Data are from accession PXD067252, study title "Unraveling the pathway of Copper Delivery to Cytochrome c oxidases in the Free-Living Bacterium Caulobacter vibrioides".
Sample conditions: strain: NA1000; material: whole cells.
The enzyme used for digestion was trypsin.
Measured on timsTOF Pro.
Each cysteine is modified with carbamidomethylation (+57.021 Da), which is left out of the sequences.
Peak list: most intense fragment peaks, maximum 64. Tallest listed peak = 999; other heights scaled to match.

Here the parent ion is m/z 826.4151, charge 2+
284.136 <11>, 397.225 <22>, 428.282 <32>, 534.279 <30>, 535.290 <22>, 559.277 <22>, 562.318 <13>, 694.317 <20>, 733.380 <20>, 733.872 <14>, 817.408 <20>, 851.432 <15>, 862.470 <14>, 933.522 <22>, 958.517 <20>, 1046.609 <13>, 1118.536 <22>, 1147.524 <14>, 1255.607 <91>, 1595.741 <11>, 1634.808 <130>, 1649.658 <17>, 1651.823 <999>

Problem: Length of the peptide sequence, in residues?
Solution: It has 15 residues.

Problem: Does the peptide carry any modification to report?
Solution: The answer is no.

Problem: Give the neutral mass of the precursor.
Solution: (m/z − 1.00728) × 2 = 1650.816 Da.

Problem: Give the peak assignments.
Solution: 562.32 y6, 958.52 y10, 1118.54 y11, 1255.61 y12, 733.38 y14^2+, 284.14 b2, 397.23 b3, 534.28 b4, 694.32 b5, 1147.52 b10, 817.41 precursor-H2O^2+, 1651.82 precursor

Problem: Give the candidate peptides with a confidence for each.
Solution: WPIHCGPEIGVASTK (99%)

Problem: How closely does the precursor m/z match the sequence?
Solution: The expected m/z is 826.4167, making the error -1.9 ppm.

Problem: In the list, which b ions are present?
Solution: b2, b3, b4, b5 and b10.

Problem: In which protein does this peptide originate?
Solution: Glutamine--fructose-6-phosphate aminotransferase [isomerizing] (glmS, Q9ABV2), residues 385 to 399.